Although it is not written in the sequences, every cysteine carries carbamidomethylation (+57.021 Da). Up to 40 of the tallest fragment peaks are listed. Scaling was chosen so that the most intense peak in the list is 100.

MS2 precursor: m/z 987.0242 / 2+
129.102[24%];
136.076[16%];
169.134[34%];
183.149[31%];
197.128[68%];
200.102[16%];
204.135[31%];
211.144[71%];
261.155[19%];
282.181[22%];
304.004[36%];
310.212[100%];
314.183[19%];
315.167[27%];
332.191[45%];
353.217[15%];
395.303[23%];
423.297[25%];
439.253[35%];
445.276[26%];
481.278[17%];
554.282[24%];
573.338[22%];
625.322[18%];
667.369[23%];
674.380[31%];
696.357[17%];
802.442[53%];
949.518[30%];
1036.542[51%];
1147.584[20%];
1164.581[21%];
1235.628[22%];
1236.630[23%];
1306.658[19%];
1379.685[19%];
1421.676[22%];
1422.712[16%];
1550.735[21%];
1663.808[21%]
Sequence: IPVIEDAAQSFGATQIQGK (almost certain)
Mods: none; Formula: C87H141N23O29; Calculated monoisotopic mass: 1972.0266 Da; Precursor mass error: +3.7 ppm; Protein's organism: Helicobacter cinaedi; Neutral mass: 1972.034 Da; Residues the ladder does not order: I1-P2, G12-A13, G18-K19
Fragment ions: 129.102 -> y1-H2O+ | 169.134 -> int. PV-CO | 183.149 -> a2+ | 197.128 -> int. PV | 200.102 -> int. AQ | 204.135 -> y2+ | 211.144 -> b2+ | 310.212 -> b3+ | 314.183 -> y3-H2O+ | 315.167 -> y3-NH3+ | 332.191 -> y3+ | 395.303 -> a4+ | 423.297 -> b4+ | 439.253 -> int. PVIE | 445.276 -> y4+ | 554.282 -> int. PVIED | 573.338 -> y5+ | 625.322 -> int. PVIEDA | 667.369 -> b6+ | 674.380 -> y6+ | 802.442 -> y8+ | 949.518 -> y9+ | 1036.542 -> y10+ | 1147.584 -> y11-NH3+ | 1164.581 -> y11+ | 1235.628 -> y12+ | 1236.630 -> y12+ isotope | 1306.658 -> y13+ | 1421.676 -> y14+ | 1550.735 -> y15+ | 1663.808 -> y16+

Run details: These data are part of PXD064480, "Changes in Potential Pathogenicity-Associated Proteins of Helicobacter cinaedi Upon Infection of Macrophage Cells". Organism: Helicobacter cinaedi CCUG 18818 = ATCC BAA-847. The protease used was trypsin. Measured on Q Exactive HF.